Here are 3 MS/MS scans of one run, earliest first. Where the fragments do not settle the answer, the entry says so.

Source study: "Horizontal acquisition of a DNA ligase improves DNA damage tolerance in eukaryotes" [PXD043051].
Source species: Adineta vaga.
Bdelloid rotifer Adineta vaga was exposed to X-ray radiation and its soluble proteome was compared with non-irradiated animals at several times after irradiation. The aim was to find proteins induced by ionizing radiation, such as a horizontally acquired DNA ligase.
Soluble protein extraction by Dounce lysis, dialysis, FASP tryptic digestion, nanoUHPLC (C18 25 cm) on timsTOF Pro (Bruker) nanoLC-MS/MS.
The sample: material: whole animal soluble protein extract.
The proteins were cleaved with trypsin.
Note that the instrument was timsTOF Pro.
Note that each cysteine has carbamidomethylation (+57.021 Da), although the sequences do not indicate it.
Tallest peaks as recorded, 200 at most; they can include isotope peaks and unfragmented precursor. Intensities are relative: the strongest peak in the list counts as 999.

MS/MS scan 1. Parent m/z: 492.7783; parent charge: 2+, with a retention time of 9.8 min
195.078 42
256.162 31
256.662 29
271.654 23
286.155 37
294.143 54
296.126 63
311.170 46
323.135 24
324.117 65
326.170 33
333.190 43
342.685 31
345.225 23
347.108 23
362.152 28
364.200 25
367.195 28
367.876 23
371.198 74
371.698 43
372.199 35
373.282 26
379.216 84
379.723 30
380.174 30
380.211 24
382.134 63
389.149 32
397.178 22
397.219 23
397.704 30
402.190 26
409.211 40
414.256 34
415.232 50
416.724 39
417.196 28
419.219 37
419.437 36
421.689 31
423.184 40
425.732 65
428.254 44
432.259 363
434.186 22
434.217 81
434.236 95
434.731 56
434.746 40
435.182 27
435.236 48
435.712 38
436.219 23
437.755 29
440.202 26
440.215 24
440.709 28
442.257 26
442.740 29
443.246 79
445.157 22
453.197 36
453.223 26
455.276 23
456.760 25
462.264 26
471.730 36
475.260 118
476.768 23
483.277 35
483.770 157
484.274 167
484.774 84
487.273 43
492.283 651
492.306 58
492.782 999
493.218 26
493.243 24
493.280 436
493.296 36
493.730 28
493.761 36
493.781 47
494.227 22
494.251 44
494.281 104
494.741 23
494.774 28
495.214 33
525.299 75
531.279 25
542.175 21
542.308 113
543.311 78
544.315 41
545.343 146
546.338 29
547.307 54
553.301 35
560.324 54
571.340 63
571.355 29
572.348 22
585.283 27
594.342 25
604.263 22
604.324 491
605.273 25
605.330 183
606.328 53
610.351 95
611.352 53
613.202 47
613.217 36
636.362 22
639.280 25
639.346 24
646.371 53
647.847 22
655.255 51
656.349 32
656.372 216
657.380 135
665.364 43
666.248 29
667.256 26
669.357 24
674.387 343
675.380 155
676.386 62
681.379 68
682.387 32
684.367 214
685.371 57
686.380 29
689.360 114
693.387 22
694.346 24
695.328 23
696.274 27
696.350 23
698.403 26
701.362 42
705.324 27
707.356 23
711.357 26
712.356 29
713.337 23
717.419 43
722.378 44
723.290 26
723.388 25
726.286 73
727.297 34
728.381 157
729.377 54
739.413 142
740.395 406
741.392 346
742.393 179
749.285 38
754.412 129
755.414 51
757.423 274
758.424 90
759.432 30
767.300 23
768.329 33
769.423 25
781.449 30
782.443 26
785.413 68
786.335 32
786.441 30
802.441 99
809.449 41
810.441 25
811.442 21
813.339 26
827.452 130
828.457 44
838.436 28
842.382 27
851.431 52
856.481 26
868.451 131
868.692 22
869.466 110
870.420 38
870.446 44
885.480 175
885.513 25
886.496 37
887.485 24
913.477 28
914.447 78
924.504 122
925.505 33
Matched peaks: no assignments
Interpretation: unknown

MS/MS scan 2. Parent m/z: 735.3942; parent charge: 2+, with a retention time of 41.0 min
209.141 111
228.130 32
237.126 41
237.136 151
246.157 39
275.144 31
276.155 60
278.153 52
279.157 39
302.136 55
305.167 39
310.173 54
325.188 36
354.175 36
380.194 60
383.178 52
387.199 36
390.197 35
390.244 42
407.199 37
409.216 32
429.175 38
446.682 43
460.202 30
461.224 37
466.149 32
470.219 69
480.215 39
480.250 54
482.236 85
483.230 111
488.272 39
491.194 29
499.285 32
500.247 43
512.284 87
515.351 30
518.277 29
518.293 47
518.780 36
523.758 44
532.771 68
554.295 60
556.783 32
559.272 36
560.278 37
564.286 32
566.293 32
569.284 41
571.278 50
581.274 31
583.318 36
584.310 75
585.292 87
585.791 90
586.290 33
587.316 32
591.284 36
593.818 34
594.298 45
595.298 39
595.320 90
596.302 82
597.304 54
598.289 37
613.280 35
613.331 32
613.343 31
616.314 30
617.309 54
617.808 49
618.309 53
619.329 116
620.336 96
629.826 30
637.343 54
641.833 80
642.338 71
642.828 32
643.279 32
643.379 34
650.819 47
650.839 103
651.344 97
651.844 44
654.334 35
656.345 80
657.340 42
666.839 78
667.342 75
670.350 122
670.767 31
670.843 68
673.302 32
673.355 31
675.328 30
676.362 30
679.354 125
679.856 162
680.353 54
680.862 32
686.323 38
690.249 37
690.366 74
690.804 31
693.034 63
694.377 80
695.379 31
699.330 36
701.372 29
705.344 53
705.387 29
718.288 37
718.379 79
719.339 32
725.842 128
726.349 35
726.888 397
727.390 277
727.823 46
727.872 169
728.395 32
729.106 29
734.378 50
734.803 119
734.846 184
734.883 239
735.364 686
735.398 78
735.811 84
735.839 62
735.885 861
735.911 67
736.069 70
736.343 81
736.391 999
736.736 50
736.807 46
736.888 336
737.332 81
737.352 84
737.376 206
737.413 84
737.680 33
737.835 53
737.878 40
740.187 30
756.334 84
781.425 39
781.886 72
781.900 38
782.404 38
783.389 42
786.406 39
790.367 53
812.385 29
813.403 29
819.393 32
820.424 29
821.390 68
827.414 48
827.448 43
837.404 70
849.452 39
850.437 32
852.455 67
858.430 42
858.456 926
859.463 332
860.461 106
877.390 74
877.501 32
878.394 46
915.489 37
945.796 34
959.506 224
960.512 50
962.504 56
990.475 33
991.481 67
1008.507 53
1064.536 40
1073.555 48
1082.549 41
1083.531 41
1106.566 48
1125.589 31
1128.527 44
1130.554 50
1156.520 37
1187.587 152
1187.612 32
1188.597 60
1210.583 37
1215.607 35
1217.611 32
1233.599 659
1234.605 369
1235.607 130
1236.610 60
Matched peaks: no assignments
Interpretation: no reliable match
Some peaks fit a peptide that may have been co-isolated: IGIGGNTPTAAEIEK (2+), giving 276.155 y2 | 512.284 b6 | 613.331 b7 | 858.456 y8 | 959.506 y9 | 1082.549 b12 | 1187.587 y12

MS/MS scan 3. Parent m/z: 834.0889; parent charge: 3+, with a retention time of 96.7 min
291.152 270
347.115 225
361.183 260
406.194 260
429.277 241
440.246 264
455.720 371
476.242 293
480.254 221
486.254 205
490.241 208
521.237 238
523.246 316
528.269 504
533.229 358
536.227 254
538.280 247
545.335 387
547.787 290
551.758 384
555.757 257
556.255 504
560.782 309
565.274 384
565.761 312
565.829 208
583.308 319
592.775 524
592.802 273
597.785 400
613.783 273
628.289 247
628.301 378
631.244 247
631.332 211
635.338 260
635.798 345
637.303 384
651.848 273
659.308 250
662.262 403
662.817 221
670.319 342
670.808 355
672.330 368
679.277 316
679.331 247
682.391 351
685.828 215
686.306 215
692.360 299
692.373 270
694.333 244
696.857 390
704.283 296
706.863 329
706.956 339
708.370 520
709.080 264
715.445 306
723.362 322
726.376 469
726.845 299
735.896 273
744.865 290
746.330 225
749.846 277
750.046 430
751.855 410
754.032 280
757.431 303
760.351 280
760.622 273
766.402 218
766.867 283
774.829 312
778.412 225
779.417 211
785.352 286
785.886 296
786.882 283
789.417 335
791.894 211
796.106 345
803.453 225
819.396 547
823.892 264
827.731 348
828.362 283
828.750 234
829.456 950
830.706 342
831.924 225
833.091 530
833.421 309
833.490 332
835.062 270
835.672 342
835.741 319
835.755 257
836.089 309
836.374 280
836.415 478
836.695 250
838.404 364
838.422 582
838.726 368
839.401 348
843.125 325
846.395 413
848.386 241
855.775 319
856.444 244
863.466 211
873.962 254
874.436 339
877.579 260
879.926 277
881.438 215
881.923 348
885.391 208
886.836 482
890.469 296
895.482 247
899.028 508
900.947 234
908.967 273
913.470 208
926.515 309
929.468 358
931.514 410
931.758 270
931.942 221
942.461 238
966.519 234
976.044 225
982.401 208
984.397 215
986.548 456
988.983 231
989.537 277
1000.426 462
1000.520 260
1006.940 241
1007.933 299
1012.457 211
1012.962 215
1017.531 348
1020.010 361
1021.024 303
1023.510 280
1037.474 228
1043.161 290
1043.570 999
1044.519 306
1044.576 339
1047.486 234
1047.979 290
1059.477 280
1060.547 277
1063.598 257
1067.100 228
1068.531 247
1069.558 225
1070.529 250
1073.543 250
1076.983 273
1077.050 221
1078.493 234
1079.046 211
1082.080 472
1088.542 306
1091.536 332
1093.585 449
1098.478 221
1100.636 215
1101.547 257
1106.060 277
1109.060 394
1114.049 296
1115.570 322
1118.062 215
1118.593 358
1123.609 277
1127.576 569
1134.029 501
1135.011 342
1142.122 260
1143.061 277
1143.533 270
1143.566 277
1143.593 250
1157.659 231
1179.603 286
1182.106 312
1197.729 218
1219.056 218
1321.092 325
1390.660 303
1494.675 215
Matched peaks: no assignments
Interpretation: none found